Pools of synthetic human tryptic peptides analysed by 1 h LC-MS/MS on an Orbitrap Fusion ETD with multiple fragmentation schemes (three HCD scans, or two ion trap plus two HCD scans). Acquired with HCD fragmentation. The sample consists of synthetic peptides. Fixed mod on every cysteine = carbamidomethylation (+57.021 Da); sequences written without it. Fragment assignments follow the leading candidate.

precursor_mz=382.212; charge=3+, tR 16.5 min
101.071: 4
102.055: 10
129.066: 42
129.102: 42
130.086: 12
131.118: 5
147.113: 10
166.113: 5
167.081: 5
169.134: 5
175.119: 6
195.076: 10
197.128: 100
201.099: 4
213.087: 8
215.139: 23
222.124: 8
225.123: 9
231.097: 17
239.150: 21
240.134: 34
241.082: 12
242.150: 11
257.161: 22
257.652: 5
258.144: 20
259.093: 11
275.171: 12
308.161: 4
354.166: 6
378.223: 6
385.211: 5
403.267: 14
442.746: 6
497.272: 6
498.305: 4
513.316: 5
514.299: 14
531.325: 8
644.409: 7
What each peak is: 147.113 y1 +K | 275.171 y2 +Q | 403.267 y3 +K | 531.325 y4 +Q | 644.409 y5 +L | 129.102 y1-H2O | 130.086 y1-NH3 | 257.161 y2-H2O | 258.144 y2-NH3 | 513.316 y4-H2O | 514.299 y4-NH3 | 257.652 y4-NH3(2+) | 378.223 y6-H2O(2+) | 442.746 y7-H2O(2+) | 225.123 b2-H2O | 354.166 b3-H2O | 102.055 a1 | 215.139 a2 | 498.305 LQKQ internal | 101.071 imm(Q)
Sequence: EIEELQKQK
Reliability: 0.99
Elemental formula: C49H85N13O18
Theoretical neutral mass: 1143.6136 Da
Cleavages seen: 5 of 8
Measured neutral mass: 1143.614 Da
Residues whose order the peaks leave open: E1-E4